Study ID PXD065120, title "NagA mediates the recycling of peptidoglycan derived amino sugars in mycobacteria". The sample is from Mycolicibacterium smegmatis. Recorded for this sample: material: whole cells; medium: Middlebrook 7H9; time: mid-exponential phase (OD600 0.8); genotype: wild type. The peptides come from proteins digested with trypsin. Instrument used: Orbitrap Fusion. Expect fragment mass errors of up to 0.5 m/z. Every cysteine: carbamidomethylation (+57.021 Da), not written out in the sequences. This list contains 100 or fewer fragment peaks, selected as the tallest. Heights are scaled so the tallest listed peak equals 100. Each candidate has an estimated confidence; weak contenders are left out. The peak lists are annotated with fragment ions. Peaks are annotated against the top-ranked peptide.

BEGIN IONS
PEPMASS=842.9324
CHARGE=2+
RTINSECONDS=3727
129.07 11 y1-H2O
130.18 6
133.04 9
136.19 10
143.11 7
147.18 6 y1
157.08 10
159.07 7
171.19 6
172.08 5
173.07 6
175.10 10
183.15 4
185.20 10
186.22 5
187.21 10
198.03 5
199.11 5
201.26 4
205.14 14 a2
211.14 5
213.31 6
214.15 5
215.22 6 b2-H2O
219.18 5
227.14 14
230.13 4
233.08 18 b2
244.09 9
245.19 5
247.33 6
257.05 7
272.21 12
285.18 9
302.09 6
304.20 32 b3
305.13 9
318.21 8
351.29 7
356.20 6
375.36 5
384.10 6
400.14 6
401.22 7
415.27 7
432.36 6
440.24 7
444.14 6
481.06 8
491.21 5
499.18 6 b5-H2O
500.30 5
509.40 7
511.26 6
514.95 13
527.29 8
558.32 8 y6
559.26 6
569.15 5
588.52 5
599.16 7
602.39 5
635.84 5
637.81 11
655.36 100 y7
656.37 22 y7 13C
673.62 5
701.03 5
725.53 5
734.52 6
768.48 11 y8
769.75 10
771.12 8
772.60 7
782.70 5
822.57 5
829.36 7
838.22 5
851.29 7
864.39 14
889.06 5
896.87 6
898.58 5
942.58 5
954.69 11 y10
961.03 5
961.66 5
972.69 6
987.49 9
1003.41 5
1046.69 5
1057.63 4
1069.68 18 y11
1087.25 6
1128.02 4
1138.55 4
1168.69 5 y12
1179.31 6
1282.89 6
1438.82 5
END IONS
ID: TMAVNVDGELPPGVSAK
Assignment confidence: 99%
Monoisotopic mass: 1683.8502 Da
Precursor mass error: +0.0 ppm
Share of listed intensity explained: 32%
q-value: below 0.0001
Source protein: 3-isopropylmalate dehydratase large subunit (leuC, A0QUY9)
Location: 179-195
Precursor neutral mass: 1683.850 Da